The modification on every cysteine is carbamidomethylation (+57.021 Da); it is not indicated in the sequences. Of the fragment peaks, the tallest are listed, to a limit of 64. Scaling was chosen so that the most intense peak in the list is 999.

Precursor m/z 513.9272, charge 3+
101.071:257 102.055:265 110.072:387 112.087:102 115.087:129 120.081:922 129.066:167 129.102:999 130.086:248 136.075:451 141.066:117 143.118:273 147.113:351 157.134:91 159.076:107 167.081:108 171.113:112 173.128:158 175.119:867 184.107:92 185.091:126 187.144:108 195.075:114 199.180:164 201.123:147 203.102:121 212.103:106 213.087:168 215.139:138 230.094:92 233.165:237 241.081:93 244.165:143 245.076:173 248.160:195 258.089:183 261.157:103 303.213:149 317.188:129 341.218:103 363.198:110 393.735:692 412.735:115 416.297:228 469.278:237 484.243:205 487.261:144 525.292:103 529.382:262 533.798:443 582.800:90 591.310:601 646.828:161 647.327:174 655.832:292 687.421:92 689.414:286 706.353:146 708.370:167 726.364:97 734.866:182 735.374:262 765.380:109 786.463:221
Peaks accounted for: 175.119 y1 +R, 363.198 y5^2+, 412.735 y6^2+ +V, 469.278 y7^2+ +L, 533.798 y8^2+ +E, 591.310 y9^2+ +D, 655.832 y10^2+ +E, 706.353 y11^2+ +T, 734.866 y12^2+ +G, 129.066 b2 +AG, 708.370 y5-17, 582.800 y9-17^2+, 646.828 y10-18^2+, 212.103 b3-18, 101.071 a2, 102.055 imm(E), 110.072 imm(H), 112.087 imm(R-17), 647.327 y10-18^2+ isotope, 735.374 y12^2+ isotope
Matches:
1. AGTEDELVAHWRR, very strong
Matched intensity: 36% | Cleavages seen: 9 of 12 | Source protein: Nesprin-3 (SYNE3, Q6ZMZ3) | Location: 365-377 | Precursor neutral mass: 1538.760 Da

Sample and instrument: Source organism: Homo sapiens. Sample conditions: material: peripheral blood mononuclear cells; treatment: inflammatory stimulation; extract: nuclear proteins; method: Q Exactive LC-MS/MS. Enzymatic digestion was performed using trypsin. Fragmented using HCD.